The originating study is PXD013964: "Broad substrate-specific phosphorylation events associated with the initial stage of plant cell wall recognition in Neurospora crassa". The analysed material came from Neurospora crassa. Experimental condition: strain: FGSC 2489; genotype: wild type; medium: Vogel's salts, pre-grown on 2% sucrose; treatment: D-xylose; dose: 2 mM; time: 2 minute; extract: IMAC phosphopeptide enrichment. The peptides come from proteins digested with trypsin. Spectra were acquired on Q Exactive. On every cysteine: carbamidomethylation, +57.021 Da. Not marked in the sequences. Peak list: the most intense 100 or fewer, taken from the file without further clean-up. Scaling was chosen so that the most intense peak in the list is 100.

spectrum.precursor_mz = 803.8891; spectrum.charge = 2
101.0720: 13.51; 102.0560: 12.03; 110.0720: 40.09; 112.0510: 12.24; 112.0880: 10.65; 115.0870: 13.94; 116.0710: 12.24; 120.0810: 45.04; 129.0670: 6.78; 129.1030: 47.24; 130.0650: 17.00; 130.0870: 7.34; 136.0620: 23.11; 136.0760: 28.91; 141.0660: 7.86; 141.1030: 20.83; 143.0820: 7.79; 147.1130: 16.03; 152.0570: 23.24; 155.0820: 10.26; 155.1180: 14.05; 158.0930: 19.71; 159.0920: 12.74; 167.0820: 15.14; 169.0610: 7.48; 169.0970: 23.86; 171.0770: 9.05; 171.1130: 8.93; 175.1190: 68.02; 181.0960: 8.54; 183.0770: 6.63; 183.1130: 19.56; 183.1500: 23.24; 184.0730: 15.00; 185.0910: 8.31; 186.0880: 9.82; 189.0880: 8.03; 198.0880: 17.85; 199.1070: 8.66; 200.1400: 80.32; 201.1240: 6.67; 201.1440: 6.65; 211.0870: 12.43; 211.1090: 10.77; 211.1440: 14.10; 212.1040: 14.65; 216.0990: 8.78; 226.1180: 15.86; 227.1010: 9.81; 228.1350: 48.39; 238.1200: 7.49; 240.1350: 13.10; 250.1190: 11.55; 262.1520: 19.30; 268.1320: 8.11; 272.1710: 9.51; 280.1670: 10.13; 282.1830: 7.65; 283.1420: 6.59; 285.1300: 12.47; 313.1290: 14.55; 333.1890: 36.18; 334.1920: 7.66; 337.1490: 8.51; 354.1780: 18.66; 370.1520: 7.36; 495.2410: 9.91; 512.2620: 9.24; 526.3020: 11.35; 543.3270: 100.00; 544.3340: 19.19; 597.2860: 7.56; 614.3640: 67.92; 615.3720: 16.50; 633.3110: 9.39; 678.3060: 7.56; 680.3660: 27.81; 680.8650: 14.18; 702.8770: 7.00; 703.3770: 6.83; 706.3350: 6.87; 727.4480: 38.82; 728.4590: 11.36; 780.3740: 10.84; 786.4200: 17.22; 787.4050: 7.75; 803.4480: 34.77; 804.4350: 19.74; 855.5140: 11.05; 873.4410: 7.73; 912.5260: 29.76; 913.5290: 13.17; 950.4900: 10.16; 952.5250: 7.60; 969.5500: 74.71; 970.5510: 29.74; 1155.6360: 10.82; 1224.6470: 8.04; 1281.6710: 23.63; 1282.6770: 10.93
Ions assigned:
| m/z | ion |
|---|---|
| 543.33 | y5 |
| 200.14 | a2 |
| 969.55 | y10 |
| 175.12 | y1 |
| 614.36 | y6 |
| 228.14 | b2 |
| 727.45 | y7 |
| 333.19 | y3 |
| 912.53 | y9 |
| 970.55 | y10 13C |
| 169.10 | internal AP |
| 1281.67 | y13-98 |
| 183.15 | internal PI-28 |
| 141.10 | internal AP-28 |
| 158.09 | y1-17 |
| 262.15 | y2 |
| 544.33 | y5 13C |
| 354.18 | b4-98 |
| 615.37 | y6 13C |
| 211.14 | internal PI |
| 101.07 | imm Q |
| 913.53 | y9 13C |
| 159.09 | imm W |
| 526.30 | y5-17 |
| 855.51 | y8 |
| 1282.68 | y13-98 13C |
| 1155.64 | y11 |
| 211.11 | b2-17 |
| 112.09 | imm R-17 |
| 186.09 | internal GQ |
| 171.11 | internal LG |
| 268.13 | b3-17 |
| 1224.65 | y12-98 |
| 334.19 | y3 13C |
| 282.18 | internal IAP |
| 952.53 | y10-17 |
| 201.14 | a2 13C |
Best match: NLGS[+79.9663]WGGQIAPIASR (0.99)
Mods: phosphorylation on S4
Monoisotopic mass: 1605.7665 Da
Precursor error: -1.7 ppm
Share of listed intensity explained: 52%
Backbone bonds with an ion: 11 of 14
Source protein: BAR domain-containing protein (NCU11369, V5IM28)
Precursor neutral mass: 1605.764 Da
Order taken from the database: N1-L2, G3-S4, P11-I12